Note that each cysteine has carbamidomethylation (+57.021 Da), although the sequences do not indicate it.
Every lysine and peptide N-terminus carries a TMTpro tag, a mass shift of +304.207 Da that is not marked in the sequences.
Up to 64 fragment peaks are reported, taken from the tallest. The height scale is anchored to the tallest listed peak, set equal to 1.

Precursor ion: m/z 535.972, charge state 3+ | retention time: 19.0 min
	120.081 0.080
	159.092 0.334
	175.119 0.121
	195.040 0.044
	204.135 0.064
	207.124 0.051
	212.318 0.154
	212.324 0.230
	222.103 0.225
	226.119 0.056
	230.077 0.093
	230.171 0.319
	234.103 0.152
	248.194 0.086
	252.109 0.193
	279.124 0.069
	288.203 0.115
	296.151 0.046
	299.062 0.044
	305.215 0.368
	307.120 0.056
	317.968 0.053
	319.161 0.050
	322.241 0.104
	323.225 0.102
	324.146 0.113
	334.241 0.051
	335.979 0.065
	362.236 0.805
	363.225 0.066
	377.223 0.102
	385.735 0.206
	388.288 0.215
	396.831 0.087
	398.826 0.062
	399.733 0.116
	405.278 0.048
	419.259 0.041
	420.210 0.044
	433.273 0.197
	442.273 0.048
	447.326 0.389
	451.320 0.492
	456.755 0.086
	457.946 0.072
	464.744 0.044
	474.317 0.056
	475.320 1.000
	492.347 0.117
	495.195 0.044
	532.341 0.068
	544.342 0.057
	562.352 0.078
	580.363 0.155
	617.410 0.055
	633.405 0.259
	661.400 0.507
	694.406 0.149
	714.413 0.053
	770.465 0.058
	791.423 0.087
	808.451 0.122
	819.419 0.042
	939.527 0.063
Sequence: GIWHNNEK
Confidence in the match: 0.99
Not ruled out: n/a
Modified residues: only the fixed ones
Elemental formula: C60[13C]14H114N16[15N]4O19
Bond coverage: 7 of 7
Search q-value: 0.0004
From protein: Creatine kinase U-type, mitochondrial (Ckmt1, P25809)
Residues: 250-257
Observed mass: 1604.894 Da
Order not shown by the fragments: none
Fragment annotation:
  451.320 y1
  580.363 y2
  694.406 y3
  808.451 y4
  362.236 b1
  475.320 b2
  661.400 b3
  399.733 b4++
  456.755 b5++
  562.352 y2-H2O
  791.423 y4-NH3
  464.744 y5-NH3++
  334.241 a1
  447.326 a2
  633.405 a3
  252.109 internal HN
  296.151 internal WH-CO
  324.146 internal WH
  495.195 internal HNNE
  159.092 W immonium
  305.215 whole tag

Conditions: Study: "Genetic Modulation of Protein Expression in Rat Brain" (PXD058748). Taxonomy: Rattus norvegicus. Sample details: material: whole brain. Peptides were produced with trypsin as the protease. Precursors were fragmented using HCD; instrument: Orbitrap Fusion.